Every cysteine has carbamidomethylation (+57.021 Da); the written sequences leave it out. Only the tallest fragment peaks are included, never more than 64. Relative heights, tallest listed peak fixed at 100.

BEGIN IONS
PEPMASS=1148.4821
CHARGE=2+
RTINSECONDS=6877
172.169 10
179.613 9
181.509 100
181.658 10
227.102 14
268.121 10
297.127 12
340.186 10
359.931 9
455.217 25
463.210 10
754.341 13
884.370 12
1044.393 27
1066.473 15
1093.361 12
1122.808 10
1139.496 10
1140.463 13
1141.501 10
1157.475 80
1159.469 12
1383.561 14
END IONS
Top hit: VSMEDAHNCIPELDSETAMF, probability 0.90
Mods: only the fixed ones; Monoisotopic mass: 2294.9494 Da; Intensity explained: 43%; Precursor neutral mass: 2294.950 Da; Stretches of unproven order: V1-N8, P11-E12, L13-A18, M19-F20
Explained peaks:
297.127  y2
340.186  int. IPE
455.217  int. PELD
884.370  b8
1044.393  b9
1139.496  y10
1157.475  b10
1383.561  b12

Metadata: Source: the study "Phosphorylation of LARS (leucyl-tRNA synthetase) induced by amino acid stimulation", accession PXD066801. The sample material stems from Homo sapiens. Conditions of this sample: strain: HEK293T; material: cells; genotype: overexpression of FLAG-tagged LARS; extract: anti-FLAG affinity purification, in-gel digest of LARS band. Digest: trypsin. The instrument in this experiment was Orbitrap Eclipse.